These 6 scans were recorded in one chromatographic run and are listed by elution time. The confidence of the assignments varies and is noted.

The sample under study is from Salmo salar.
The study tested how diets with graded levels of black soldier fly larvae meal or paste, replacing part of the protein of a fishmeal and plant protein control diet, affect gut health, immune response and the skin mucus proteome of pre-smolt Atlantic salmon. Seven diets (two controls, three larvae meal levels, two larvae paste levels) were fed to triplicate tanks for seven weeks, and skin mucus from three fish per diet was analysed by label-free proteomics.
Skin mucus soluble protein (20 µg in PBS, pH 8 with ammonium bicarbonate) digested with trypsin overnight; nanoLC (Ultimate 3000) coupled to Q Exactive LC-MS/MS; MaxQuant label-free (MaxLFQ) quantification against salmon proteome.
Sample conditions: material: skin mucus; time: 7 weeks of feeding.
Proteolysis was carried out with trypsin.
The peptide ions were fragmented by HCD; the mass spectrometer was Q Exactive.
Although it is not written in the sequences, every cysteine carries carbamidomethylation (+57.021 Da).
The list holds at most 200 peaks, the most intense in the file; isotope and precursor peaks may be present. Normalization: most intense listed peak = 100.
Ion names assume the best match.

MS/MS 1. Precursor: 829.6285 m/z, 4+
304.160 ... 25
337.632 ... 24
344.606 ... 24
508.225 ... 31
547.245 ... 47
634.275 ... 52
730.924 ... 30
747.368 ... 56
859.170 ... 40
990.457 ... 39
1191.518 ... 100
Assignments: y2 = 304.160, y4 = 547.245, y5 = 634.275, y6 = 747.368, y9 = 990.457, b10 = 1191.518
First choice: LAEQAERYDDMAGAMKSVTEQGGELSNEER as its M+1 isotope [weak]

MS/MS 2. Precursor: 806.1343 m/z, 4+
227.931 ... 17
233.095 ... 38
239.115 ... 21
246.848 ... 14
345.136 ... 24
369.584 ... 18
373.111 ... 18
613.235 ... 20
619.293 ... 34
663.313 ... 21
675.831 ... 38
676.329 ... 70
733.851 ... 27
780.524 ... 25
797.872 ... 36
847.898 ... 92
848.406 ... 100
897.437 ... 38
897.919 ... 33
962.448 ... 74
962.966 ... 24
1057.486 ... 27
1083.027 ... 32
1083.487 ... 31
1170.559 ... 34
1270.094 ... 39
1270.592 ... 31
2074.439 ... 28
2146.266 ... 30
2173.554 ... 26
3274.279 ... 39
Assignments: y9++ = 619.293, y10++ = 675.831, y13++ = 847.898, y14++ = 897.437, b2 = 233.095, b9 = 1057.486, b10 = 1170.559, y8-NH3 = 1083.487, y10++ M+1 = 676.329, y13++ M+1 = 848.406
First choice: TMLVTHMQDLQEVTQDLHYENFRSER as its M+1 isotope [moderate] / TMLVTHMQDLQEVTQ(+0.98)DLHYENFRSER [very weak]

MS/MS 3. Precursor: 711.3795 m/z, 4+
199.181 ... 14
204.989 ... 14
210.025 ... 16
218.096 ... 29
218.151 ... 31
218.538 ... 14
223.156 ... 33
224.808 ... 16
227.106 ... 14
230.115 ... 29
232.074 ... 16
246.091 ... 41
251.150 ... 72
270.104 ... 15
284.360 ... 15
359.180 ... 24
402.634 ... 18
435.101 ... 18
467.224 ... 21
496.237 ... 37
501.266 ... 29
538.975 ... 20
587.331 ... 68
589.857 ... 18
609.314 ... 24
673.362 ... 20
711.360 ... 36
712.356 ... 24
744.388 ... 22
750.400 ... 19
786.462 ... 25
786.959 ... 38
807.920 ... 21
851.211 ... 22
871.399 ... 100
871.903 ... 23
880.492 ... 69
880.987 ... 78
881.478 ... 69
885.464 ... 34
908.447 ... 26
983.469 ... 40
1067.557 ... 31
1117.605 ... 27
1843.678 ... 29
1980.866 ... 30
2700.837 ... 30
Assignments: y2 = 218.151, y14++ = 786.462, y16++ = 880.492, y16+++ = 587.331, b2 = 246.091, b3 = 359.180, b4 = 496.237, b5 = 609.314, b9 = 983.469, b8-H2O = 908.447, a2 = 218.096, internal-HITD = 467.224, y14++ M+1 = 786.959, y16++ M+1 = 880.987
First choice: NMLHITDTGVGMTKEDLIRNLGTIAK as its M+1 isotope [strong]
Explained intensity: 38%

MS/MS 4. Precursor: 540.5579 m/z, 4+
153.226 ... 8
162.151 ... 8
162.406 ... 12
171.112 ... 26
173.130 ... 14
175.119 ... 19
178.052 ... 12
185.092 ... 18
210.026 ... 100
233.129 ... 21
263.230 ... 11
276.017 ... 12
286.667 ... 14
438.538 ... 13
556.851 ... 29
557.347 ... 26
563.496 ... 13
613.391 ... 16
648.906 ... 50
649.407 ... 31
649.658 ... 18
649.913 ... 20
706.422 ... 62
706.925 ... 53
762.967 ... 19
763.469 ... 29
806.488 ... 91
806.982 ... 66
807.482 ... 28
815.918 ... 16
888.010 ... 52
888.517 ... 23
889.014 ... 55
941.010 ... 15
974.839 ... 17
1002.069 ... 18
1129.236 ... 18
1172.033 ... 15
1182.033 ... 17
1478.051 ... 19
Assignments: y1 = 175.119, y10++ = 556.851, y11++ = 613.391, y12++ = 648.906, y13++ = 706.422, y14++ = 762.967, y15++ = 806.488, y16++ = 888.010, b2 = 171.112, y12++ M+1 = 649.407, y12++ M+2 = 649.913, y13++ M+1 = 706.925, y14++ M+1 = 763.469, y16++ M+1 = 888.517, y16++ M+2 = 889.014
First choice: GIDPYSLDALAKEGIVALRR as its M+2 isotope [strong]
Explained intensity: 52%

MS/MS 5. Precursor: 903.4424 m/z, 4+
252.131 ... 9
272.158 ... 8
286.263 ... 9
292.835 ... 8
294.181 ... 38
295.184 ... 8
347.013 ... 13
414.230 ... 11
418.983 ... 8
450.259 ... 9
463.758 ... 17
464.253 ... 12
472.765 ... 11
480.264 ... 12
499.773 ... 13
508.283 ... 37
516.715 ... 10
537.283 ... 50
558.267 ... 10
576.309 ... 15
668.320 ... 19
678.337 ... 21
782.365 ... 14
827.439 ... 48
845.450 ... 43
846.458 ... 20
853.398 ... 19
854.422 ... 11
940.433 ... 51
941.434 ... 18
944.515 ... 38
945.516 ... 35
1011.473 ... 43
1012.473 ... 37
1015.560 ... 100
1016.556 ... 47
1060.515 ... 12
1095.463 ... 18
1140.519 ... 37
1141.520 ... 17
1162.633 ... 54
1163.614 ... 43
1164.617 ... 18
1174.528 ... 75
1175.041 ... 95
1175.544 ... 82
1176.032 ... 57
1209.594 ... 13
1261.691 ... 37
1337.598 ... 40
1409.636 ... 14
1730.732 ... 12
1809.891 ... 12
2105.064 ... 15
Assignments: y2 = 294.181, y3 = 480.264, y4 = 537.283, y5 = 668.320, y6 = 782.365, y7 = 853.398, y8 = 940.433, y9 = 1011.473, y10 = 1140.519, y21++ = 1174.528, b5 = 576.309, b8 = 845.450, b9 = 944.515, b9++ = 472.765, b10 = 1015.560, b10++ = 508.283, b11 = 1162.633, b12 = 1261.691, b8-H2O = 827.439, b8-H2O++ = 414.230, b9-H2O++ = 463.758, b9-NH3++ = 464.253, b10-NH3++ = 499.773, internal-PISGWH = 678.337, y2 M+1 = 295.184, b8 M+1 = 846.458, y8 M+1 = 941.434, b9 M+1 = 945.516, y9 M+1 = 1012.473, b10 M+1 = 1016.556, y10 M+1 = 1141.520
First choice: KIGYNPATVAFVPISGWHGDNMLEASANMGWFK as its M+2 isotope [strong]
Explained intensity: 65%

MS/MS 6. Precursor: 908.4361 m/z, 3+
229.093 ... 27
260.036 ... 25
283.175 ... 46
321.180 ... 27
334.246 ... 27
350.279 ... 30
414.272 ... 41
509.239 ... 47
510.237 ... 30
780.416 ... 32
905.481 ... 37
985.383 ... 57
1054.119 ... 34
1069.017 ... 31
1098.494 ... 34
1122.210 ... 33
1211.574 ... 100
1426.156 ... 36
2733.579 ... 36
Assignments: y3 = 321.180, y5 = 509.239, y9 = 985.383, y10 = 1098.494, y11 = 1211.574, b3 = 229.093
First choice: GGNAGDGGGAADRVINQILTEMDGMSSK as its M+2 isotope [very weak] / GGNAGDGGGAADRVIN(+0.98)QILTEMDGMSSK as its M+1 isotope [very weak]